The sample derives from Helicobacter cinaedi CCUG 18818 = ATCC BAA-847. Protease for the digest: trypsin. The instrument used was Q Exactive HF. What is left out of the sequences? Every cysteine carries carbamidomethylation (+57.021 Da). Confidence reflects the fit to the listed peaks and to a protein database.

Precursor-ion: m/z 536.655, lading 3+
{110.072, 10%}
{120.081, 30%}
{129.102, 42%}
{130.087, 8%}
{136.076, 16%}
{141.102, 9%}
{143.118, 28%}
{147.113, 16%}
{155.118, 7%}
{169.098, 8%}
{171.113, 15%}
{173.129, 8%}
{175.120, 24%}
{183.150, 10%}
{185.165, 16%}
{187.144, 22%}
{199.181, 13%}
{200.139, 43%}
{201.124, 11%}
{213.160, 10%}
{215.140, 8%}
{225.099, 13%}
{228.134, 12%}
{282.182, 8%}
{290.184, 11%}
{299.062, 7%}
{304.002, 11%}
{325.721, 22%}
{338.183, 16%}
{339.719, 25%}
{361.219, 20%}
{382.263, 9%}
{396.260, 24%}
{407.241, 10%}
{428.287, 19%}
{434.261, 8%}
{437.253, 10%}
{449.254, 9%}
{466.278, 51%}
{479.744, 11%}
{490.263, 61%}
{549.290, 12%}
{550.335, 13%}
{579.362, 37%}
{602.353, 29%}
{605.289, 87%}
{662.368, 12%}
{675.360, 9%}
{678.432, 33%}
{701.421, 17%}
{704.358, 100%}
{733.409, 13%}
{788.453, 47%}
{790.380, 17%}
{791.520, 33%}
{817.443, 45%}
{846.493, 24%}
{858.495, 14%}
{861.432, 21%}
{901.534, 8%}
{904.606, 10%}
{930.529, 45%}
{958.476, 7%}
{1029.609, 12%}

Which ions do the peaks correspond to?
175.12: y1 +R, 361.22: y3 +SV, 490.26: y4 +E, 605.29: y5 +D, 704.36: y6 +V, 817.44: y7 +I, 930.53: y8 +L, 466.28: b4, 579.36: b5 +I, 290.18: b5 2+, 678.43: b6 +V, 339.72: b6 2+, 791.52: b7 +L, 396.26: b7 2+, 904.61: b8 +I, 449.25: b4-NH3, 173.13: internal-IS-CO, 185.17: internal-IV-CO, 201.12: internal-IS, 213.16: internal-IV, 225.10: internal-SH, 338.18: internal-ISH, 437.25: internal-SHIV, 110.07: imm. H

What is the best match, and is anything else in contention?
{"KISHIVLIVDESVR": "very strong, 99%"}
Probable co-eluting peptide: GLISVSSPIAK [z=2] - 147.11: y1, 171.11: b2, 428.29: y4, 602.35: y6, 701.42: y7, 788.45: y8, 901.53: y9